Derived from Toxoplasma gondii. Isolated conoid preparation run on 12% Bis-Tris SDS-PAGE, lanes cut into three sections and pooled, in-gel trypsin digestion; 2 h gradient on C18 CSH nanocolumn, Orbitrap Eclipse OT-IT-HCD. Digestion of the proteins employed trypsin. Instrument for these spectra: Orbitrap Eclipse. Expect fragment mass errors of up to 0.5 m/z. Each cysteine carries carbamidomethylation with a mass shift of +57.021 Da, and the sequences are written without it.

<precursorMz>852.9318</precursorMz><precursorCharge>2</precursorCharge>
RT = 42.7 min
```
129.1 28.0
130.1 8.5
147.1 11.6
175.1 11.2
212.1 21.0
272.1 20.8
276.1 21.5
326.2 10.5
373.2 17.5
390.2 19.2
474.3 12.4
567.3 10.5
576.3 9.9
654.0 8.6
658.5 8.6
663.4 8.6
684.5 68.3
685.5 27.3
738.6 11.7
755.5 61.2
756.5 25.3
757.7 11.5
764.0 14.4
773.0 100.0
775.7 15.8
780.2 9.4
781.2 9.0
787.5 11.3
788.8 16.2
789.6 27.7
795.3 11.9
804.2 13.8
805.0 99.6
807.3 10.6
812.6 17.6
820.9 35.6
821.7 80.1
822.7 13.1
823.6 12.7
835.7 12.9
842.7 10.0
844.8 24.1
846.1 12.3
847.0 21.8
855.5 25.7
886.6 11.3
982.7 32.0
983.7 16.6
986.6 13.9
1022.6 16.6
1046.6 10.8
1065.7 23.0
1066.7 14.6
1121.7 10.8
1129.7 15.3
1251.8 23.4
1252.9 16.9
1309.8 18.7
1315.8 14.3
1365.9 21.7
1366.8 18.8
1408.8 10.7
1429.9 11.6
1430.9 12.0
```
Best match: M(ox)KNWM(ox)QVAPLTTPR [near certain, 99%]
Elemental formula: C74H121N21O21S2 | Calculated mass: 1703.8487 Da | Precursor error: +0.2 ppm | Matched intensity: 29% | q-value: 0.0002 | Source protein: Kelch repeat and K+ channel tetramerisation domain containing protein (TGME49_262150, S8F4L7) | Location: 654-667 | Species: Toxoplasma gondii | Measured neutral mass: 1703.849 Da | Order taken from the database: M1-K2, Q6-V7, P9-L10
Ions assigned:
175.1,y1
272.1,y2
474.3,y4
684.5,y6
755.5,y7
982.7,y9
1129.7,y10
1315.8,y11
1429.9,y12
276.1,b2
390.2,b3
576.3,b4
373.2,y3 or b3-NH3
685.5,y6 isotope
756.5,y7 isotope
983.7,y9 isotope
1430.9,y12 isotope